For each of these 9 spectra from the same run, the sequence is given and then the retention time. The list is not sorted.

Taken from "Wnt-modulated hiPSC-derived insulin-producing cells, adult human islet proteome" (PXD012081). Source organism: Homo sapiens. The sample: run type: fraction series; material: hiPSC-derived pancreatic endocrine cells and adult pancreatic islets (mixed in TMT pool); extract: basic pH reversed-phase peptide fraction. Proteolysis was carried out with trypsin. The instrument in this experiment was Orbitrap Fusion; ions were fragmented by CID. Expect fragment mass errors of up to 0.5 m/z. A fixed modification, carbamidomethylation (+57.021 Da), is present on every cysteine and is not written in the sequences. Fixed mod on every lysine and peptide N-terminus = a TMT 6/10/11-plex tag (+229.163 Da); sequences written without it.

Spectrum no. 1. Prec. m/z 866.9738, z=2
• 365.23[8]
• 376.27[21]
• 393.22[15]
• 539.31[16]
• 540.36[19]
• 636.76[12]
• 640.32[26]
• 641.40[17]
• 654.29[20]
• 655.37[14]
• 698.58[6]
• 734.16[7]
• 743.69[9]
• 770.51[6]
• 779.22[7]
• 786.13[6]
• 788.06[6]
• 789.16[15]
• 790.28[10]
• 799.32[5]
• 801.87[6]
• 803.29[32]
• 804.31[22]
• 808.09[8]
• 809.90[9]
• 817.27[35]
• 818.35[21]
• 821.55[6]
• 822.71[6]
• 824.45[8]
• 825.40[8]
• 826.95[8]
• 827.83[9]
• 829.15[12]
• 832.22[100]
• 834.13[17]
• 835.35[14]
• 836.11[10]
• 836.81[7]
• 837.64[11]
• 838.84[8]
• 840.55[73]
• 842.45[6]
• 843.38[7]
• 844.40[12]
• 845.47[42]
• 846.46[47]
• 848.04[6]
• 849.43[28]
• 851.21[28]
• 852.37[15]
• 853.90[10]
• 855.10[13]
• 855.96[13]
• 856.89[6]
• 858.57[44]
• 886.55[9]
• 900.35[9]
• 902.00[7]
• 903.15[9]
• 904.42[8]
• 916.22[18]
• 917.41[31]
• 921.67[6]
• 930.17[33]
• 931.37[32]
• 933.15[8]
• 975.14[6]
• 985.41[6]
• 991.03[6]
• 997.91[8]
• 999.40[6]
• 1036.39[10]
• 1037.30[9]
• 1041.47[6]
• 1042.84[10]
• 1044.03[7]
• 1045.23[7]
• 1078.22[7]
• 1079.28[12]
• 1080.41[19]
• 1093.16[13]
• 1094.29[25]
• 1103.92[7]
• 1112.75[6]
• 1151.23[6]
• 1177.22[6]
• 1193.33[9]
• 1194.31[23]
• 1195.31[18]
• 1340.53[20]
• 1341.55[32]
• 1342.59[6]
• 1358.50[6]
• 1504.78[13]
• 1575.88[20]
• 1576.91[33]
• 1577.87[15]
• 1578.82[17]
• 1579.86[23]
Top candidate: YFNYLYTYK
Match confidence: high, 99%
Ion assignments: 817.27 (b4) | 930.17 (b5) | 803.29 (y4) | 640.32 (y3) | 1194.31 (b7) | 376.27 (y1) | 818.35 (b4 M+1) | 1340.53 (y8 or b8-17) | 654.29 (b3) | 540.36 (b2 or y6^2+) | 916.22 (y5) | 1195.31 (b7 M+1) | 539.31 (y2) | 393.22 (b1) | 1079.28 (y6) | 1193.33 (y7) | 365.23 (a1) | 799.32 (b4-18)
Recorded at 128.9 min

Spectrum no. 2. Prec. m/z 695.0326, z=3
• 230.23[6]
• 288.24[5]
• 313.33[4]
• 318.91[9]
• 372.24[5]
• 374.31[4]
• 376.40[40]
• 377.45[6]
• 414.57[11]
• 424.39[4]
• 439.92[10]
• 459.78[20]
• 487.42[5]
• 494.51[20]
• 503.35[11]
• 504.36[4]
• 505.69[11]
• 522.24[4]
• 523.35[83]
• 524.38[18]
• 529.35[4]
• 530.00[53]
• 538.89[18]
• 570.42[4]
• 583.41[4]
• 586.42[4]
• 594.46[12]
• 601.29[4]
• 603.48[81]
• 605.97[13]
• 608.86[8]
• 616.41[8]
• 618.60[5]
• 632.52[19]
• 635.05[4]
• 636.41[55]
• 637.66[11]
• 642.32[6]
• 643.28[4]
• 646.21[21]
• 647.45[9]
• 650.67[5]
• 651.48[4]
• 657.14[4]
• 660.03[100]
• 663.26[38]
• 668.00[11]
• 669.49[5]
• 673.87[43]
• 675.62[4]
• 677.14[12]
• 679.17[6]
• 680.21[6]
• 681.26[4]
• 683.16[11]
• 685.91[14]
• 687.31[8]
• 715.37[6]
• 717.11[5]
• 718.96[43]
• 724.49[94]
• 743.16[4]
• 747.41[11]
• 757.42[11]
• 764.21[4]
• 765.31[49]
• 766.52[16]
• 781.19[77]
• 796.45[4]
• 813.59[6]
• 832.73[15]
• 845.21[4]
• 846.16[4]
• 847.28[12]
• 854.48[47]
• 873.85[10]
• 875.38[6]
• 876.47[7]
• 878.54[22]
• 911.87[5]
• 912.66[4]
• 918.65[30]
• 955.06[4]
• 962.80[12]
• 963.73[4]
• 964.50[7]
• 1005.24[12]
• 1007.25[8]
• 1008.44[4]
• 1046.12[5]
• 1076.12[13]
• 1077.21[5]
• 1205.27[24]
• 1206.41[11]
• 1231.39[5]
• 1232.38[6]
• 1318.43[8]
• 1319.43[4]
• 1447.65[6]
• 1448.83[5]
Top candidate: GTVEACASAEIEIM(ox)K
Match confidence: high, 99%
Ion assignments: 660.03 (b11^2+) | 724.49 (b12^2+) | 523.35 (y2) | 603.48 (b10^2+) | 781.19 (b13^2+) | 636.41 (y3) | 530.00 (b9-18^2+) | 765.31 (y4) | 854.48 (b14^2+) | 376.40 (y1) | 918.65 (b7) | 878.54 (y5) | 494.51 (b8-18^2+) | 459.78 (b7^2+) | 524.38 (y2 M+1) | 538.89 (b9^2+) | 594.46 (b10-18^2+) | 847.28 (b6) | 747.41 (y4-18) | 503.35 (b8^2+) | 439.92 (y5^2+) | 318.91 (y3^2+) | 1318.43 (b11) | 616.41 (b4) | 687.31 (b5) | 1447.65 (b12) | 377.45 (y1 M+1) | 487.42 (b3) | 669.49 (b5-18) | 1448.83 (b12 M+1) | 583.41 (y8^2+) | 1319.43 (b11 M+1)
Recorded at 101.2 min

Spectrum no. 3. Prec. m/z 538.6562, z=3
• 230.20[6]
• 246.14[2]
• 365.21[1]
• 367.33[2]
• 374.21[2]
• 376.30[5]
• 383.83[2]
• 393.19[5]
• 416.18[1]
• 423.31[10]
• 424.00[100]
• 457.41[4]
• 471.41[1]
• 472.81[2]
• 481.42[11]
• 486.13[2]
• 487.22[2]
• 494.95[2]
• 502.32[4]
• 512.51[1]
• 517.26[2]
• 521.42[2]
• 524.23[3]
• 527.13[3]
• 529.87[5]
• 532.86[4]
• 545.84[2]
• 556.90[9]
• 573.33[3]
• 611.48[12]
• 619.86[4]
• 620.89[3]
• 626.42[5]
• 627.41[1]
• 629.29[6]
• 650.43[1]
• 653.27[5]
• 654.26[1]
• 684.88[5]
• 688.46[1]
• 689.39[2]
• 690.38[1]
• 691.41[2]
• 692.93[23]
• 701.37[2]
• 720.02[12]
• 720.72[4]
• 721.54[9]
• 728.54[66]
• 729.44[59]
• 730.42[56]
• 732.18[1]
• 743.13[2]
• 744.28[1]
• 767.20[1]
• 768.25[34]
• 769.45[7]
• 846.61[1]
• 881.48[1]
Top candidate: YMEDLKK
Match confidence: high, 99%
Ion assignments: 424.00 (y3^2+) | 768.25 (b4) | 611.48 (y6^2+) | 481.42 (y4^2+) | 769.45 (b4 M+1) | 376.30 (y1) | 393.19 (b1) | 653.27 (b3) | 619.86 (b6^2+) | 524.23 (b2) | 654.26 (b3 M+1)
Recorded at 46.3 min

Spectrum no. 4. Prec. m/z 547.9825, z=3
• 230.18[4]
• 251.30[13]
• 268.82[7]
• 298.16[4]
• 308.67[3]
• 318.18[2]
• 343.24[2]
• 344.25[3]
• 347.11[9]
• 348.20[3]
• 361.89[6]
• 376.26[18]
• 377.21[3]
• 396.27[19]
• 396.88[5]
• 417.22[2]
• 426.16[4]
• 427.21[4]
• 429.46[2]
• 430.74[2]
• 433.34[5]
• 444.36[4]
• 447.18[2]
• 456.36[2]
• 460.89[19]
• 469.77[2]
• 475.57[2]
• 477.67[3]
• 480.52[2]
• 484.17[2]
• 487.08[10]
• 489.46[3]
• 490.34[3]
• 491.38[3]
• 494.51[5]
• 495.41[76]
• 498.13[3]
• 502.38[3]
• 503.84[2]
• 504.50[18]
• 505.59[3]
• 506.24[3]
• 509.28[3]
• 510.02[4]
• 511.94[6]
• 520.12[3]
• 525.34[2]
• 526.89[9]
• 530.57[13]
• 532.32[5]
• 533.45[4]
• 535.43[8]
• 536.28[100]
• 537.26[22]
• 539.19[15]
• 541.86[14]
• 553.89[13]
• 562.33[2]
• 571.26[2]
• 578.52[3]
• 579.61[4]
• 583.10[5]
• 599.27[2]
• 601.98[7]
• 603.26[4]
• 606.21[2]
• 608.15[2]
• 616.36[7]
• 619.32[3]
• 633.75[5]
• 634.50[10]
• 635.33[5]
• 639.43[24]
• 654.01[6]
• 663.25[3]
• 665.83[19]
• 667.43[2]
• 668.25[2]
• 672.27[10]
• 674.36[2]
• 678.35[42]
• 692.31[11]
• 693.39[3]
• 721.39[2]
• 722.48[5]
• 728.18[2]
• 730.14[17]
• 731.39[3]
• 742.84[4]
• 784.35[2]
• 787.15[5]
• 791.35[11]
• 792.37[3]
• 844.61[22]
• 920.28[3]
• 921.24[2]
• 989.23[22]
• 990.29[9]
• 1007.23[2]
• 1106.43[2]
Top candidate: SYVLVESVCK
Match confidence: high, 99%
Ion assignments: 536.28 (y2) | 495.41 (b7-18^2+) | 537.26 (y2 M+1) | 460.89 (b6^2+) | 396.27 (b5^2+) | 504.50 (b7^2+) | 376.26 (y1) | 553.89 (b8^2+) | 791.35 (b5) | 692.31 (b4) | 722.48 (y4) | 532.32 (y7^2+) | 426.16 (y5^2+) | 693.39 (b4 M+1) | 377.21 (y1 M+1) | 792.37 (b5 M+1)
Recorded at 81.7 min

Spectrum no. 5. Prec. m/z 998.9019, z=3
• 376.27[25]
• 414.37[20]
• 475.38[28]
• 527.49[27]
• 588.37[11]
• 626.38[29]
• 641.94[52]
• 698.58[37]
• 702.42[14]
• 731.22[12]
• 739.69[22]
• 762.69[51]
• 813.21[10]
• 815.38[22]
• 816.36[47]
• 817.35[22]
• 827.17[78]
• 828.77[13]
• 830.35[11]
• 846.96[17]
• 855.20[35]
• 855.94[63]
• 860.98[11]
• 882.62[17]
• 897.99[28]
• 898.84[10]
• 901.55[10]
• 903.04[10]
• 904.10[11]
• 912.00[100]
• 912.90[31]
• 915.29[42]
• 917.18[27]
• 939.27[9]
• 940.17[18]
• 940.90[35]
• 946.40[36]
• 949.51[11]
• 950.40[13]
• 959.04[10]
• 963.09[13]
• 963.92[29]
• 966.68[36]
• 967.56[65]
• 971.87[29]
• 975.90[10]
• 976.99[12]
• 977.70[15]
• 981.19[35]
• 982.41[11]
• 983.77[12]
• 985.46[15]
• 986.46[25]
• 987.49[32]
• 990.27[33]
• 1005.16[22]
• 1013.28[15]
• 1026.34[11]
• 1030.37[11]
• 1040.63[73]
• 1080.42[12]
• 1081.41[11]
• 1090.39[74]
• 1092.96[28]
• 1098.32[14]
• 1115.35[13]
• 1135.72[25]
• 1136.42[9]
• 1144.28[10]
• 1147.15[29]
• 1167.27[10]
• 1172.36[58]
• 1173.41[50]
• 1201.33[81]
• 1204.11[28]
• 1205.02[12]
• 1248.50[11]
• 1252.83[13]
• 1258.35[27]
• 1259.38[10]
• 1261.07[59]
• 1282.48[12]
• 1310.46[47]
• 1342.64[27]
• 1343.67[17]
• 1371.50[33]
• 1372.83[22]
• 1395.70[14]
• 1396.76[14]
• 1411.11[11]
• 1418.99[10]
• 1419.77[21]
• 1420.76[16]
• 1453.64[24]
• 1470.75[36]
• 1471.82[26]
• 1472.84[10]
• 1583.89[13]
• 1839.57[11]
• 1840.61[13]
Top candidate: NNKPNAGQIQEGIGEAVNNIVK
Match confidence: high, 99%
Ion assignments: 912.00 (b13^2+) | 827.17 (b11^2+) | 1090.39 (y19^2+ or b17^2+) | 1040.63 (b16^2+) | 855.94 (b12^2+) | 1261.07 (b20^2+) | 1172.36 (y9) | 641.94 (b8^2+) | 762.69 (b10^2+) | 1173.41 (y9 M+1) | 816.36 (y5) | 1310.46 (b21^2+) | 915.29 (y6) | 698.58 (b9^2+) | 1147.15 (b18^2+) | 1204.11 (b19^2+) | 1342.64 (y11) | 376.27 (y1) | 986.46 (y7) | 815.38 (b3) | 817.35 (y5 M+1) | 1005.16 (b15^2+) | 940.17 (b14^2+ or y16-18^2+) | 1343.67 (y11 M+1) | 702.42 (y4) | 1396.76 (b9 M+1) | 1098.32 (y8-17) | 1395.70 (b9) | 1115.35 (y8) | 1080.42 (b6-17) | 1282.48 (b8) | 588.37 (y3) | 1026.34 (b5) | 949.51 (y16^2+) | 1081.41 (b6-17 M+1) | 1136.42 (b7-18)
Recorded at 135.6 min

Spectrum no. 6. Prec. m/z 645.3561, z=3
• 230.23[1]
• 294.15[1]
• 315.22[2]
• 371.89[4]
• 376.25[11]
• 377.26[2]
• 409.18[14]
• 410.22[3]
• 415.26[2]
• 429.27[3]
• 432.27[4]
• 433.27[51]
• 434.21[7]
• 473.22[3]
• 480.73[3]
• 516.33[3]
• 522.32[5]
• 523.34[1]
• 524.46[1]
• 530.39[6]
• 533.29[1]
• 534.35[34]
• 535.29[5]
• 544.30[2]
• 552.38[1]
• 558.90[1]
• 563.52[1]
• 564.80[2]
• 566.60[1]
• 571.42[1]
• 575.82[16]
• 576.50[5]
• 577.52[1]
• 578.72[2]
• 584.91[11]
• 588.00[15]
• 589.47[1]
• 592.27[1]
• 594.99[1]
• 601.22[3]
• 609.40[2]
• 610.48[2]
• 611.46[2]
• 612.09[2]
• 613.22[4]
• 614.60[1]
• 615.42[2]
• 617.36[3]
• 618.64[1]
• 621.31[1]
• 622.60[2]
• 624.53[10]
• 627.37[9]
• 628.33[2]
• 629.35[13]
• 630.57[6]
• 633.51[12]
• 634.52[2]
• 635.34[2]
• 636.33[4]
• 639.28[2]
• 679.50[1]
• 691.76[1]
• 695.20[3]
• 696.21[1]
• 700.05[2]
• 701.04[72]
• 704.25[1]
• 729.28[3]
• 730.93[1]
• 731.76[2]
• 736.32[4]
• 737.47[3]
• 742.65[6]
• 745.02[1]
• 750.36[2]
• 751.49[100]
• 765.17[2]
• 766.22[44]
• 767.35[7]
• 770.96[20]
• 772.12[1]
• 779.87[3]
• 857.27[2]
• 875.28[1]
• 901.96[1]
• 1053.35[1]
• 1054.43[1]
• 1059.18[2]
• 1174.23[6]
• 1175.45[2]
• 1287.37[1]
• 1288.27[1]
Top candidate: SCSMAPPVDLLTGK
Match confidence: high, 99%
Ion assignments: 751.49 (b12^2+) | 701.04 (b11^2+) | 433.27 (y2) | 766.22 (b5) | 534.35 (y3) | 770.96 (b13-18^2+) | 575.82 (y9-18^2+) | 588.00 (b9^2+) | 629.35 (y4-18) | 584.91 (y9^2+) | 376.25 (y1) | 767.35 (b5 M+1) | 434.21 (y2 M+1) | 530.39 (b8^2+) | 535.29 (y3 M+1) | 480.73 (b7^2+) | 779.87 (b13^2+) | 516.33 (y3-18) | 695.20 (b4) | 415.26 (y2-18) | 611.46 (y10-18^2+) | 377.26 (y1 M+1) | 696.21 (b4 M+1)
Recorded at 137.2 min

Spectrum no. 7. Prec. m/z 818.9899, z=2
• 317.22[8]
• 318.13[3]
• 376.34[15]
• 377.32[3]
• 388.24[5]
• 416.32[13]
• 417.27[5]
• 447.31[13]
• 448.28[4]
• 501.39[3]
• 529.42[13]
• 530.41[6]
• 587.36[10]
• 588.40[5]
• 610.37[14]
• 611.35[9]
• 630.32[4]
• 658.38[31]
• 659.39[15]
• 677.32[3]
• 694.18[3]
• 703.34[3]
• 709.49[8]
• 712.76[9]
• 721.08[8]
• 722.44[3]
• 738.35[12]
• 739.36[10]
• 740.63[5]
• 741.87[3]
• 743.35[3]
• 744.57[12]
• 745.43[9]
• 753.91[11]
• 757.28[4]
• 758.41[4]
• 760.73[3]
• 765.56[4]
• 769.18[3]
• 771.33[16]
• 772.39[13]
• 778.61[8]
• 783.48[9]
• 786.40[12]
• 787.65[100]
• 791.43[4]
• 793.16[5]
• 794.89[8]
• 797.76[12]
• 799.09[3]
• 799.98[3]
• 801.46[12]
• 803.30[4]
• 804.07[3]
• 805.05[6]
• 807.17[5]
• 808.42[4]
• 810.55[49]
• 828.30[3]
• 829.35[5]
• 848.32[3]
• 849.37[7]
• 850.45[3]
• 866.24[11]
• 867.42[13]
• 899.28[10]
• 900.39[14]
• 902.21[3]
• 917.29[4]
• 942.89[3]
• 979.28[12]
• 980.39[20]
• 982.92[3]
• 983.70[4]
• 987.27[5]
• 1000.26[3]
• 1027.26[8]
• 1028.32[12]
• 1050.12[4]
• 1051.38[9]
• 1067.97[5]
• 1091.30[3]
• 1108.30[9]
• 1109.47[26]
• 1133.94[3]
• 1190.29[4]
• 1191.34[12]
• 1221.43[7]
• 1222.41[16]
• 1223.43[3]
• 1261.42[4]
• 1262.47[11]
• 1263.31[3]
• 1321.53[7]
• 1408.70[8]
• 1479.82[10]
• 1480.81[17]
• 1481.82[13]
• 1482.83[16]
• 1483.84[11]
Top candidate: SVIELQQYAK
Match confidence: high, 99%
Ion assignments: 658.38 (b4) | 771.33 (b5) | 376.34 (y1) | 659.39 (b4 M+1) | 610.37 (y3) | 416.32 (b2) | 529.42 (b3) | 447.31 (y2) | 738.35 (y4) | 866.24 (y5) | 317.22 (b1) | 849.37 (y5-17) | 530.41 (b3 M+1) | 388.24 (a2) | 417.27 (b2 M+1) | 448.28 (y2 M+1) | 630.32 (a4) | 850.45 (y5-17 M+1) | 501.39 (a3) | 377.32 (y1 M+1)
Recorded at 82.1 min

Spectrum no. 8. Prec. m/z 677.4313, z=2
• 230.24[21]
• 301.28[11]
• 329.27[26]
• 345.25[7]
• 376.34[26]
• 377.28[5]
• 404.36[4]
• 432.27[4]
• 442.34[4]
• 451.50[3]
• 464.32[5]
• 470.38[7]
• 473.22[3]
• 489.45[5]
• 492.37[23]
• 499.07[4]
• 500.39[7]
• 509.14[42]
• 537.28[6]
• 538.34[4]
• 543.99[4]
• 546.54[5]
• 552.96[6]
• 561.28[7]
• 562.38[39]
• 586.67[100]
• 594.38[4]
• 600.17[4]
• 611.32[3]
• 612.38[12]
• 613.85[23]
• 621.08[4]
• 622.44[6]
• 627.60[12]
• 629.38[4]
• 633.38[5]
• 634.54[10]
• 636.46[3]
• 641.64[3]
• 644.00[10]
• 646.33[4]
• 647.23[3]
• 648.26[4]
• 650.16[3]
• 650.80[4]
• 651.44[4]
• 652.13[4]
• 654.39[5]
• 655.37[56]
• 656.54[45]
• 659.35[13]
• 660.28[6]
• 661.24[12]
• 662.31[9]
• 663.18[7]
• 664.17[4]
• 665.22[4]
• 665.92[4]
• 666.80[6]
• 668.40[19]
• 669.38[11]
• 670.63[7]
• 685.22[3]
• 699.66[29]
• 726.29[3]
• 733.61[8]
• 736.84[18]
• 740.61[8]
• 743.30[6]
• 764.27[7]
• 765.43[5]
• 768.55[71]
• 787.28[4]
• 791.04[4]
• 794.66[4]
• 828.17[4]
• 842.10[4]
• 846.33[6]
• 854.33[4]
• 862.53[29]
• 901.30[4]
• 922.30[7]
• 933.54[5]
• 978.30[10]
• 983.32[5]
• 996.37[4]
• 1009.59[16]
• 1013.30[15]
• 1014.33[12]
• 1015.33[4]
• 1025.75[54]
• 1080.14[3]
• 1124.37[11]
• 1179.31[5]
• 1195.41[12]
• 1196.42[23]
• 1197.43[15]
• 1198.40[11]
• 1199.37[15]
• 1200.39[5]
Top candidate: VYYLPLK
Match confidence: high, 99%
Ion assignments: 586.67 (y3) | 768.55 (b4) | 655.37 (b3) | 1025.75 (y6) | 862.53 (y5) | 699.66 (y4) | 329.27 (b1) | 376.34 (y1) | 492.37 (b2) | 668.40 (precursor-18^2+) | 627.60 (a3) | 301.28 (a1) | 489.45 (y2) | 377.28 (y1 M+1) | 464.32 (a2)
Recorded at 118.2 min

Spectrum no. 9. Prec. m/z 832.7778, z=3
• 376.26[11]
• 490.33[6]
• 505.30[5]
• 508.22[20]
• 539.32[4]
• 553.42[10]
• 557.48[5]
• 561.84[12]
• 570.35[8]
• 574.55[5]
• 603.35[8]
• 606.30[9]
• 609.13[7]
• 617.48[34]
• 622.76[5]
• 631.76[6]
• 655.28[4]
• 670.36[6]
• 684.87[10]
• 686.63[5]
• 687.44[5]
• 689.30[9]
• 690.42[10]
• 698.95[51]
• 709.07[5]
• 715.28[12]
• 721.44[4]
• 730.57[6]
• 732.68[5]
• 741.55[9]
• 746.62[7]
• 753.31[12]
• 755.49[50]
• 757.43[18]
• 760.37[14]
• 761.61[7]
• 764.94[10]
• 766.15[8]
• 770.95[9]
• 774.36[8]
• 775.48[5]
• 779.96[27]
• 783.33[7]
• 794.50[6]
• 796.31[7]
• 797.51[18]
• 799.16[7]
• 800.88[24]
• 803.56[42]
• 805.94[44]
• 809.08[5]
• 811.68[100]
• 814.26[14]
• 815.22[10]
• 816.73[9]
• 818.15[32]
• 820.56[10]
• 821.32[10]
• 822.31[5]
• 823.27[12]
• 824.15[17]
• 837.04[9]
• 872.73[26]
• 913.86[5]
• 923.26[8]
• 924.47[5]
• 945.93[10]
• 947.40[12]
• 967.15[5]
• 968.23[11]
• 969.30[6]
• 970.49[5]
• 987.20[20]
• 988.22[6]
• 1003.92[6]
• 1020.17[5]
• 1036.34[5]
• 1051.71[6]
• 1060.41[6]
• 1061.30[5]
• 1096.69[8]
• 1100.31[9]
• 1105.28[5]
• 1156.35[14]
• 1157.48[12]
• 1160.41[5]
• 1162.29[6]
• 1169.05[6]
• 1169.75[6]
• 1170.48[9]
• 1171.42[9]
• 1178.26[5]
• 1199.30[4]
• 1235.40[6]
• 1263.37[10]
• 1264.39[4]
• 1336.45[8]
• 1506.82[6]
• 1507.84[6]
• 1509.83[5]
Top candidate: DLVLSPNHQYLYAM(ox)TEK
Match confidence: high, 99%
Ion assignments: 698.95 (b10^2+) | 755.49 (b11^2+) | 617.48 (b9^2+) | 872.73 (b13^2+) | 987.20 (y6) | 824.15 (y5) | 753.31 (y4) | 968.23 (b7) | 376.26 (y1) | 945.93 (b14^2+) | 553.42 (b8^2+) | 1263.37 (y8) | 764.94 (y10^2+) | 837.04 (b12^2+) | 1100.31 (y7) | 606.30 (y3) | 670.36 (b4) | 988.22 (y6 M+1) | 1105.28 (b8) | 913.86 (y13^2+) | 1264.39 (y8 M+1)
Recorded at 94.3 min